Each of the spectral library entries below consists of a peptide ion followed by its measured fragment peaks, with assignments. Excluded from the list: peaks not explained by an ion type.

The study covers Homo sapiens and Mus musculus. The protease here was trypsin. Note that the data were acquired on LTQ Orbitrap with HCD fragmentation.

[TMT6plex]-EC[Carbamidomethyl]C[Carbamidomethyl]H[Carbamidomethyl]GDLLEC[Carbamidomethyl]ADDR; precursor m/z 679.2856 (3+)
<pre>
133.043 0.105 immonium C(cam)
158.092 0.093 y(1)-NH3
175.119 0.546 y(1)
230.170 0.089 intact tag
252.109 0.042 int. H[Carbamidomethyl]G
273.119 0.092 y(2)-NH3
286.139 0.043 int. GDL
290.146 0.654 y(2)
331.218 0.051 a(1)
347.102 0.051 int. C[Carbamidomethyl]AD
359.213 0.138 b(1)
367.136 0.081 int. H[Carbamidomethyl]GD
437.181 0.212 b(4) 2+
465.691 0.114 b(5) 2+
491.248 0.095 a(2)
519.244 0.231 b(2)
523.205 1.000 b(6) 2+
579.747 0.105 b(7) 2+
619.213 0.041 y(5)-NH3
636.239 0.120 y(5)
651.279 0.379 a(3)
765.282 0.107 y(6)
878.365 0.111 y(7)
991.448 0.121 y(8)
1045.401 0.050 b(6)
1106.475 0.038 y(9)
1163.496 0.126 y(10)
</pre>
Confidence: probable